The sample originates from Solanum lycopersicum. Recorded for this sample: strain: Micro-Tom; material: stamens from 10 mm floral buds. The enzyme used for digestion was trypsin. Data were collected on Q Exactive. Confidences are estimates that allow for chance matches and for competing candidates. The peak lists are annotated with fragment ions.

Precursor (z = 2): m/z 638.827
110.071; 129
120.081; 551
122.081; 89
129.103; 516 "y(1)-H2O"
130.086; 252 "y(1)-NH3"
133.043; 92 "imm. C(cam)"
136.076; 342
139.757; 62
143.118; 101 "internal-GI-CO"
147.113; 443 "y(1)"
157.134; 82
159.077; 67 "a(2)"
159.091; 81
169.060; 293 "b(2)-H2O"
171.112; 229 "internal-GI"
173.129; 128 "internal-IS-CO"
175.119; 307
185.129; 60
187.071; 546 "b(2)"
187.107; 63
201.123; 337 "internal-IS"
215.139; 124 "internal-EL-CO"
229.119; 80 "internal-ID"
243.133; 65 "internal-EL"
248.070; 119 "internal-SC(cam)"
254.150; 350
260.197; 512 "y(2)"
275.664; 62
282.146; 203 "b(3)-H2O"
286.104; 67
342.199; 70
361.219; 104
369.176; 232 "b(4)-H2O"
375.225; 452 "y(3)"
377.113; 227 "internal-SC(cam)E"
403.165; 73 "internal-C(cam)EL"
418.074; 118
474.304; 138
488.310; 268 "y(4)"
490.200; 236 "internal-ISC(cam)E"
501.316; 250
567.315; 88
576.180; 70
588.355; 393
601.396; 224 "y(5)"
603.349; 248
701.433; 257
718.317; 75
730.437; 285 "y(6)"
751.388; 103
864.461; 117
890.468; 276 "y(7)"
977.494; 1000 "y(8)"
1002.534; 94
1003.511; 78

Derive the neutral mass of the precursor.
With 1.00728 as the proton mass, (m/z − 1.00728) × 2 = 1275.639 Da.

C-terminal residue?
K = lysine.

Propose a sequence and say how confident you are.
EGISC(cam)ELIDLK [near certain]